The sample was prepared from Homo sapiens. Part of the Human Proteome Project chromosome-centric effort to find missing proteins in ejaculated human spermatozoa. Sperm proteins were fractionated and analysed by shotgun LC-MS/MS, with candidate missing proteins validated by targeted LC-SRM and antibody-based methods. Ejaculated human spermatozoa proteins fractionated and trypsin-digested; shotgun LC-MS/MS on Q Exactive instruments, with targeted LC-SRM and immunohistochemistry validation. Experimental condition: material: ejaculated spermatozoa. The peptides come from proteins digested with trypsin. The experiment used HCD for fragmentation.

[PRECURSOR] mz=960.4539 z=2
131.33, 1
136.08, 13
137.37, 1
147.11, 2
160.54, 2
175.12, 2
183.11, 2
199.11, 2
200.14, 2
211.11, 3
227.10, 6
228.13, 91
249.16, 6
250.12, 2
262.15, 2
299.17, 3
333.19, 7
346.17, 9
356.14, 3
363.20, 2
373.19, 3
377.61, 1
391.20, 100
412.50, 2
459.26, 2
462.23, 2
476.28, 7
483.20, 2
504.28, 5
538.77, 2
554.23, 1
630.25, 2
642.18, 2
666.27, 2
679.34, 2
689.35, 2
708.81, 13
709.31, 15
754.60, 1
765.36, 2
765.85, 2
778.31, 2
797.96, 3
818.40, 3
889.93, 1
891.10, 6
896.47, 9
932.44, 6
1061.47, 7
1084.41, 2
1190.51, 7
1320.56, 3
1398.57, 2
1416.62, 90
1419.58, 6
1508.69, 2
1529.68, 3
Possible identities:
1. INYIPEEENENLEASR (99%)
Theoretical neutral mass: 1918.8908 Da
Mass error: +1.2 ppm
Bonds covered: 11 of 15
Protein's organism: Homo sapiens
Order not shown by the fragments: I1-N2, P5-E6, N11-L12
Fragment assignments:
- 136.08: imm. Y
- 175.12: y1
- 199.11: PE-CO internal
- 200.14: a2
- 211.11: b2-NH3
- 227.10: PE internal
- 228.13: b2
- 262.15: y2
- 333.19: y3
- 356.14: PEE internal
- 363.20: a3
- 373.19: b3-H2O
- 391.20: b3
- 462.23: y4
- 476.28: a4
- 504.28: b4
- 689.35: y6
- 708.81: y12++
- 709.31: y12++ iso1
- 765.36: y13++
- 818.40: y7
- 932.44: y8
- 1190.51: y10
- 1416.62: y12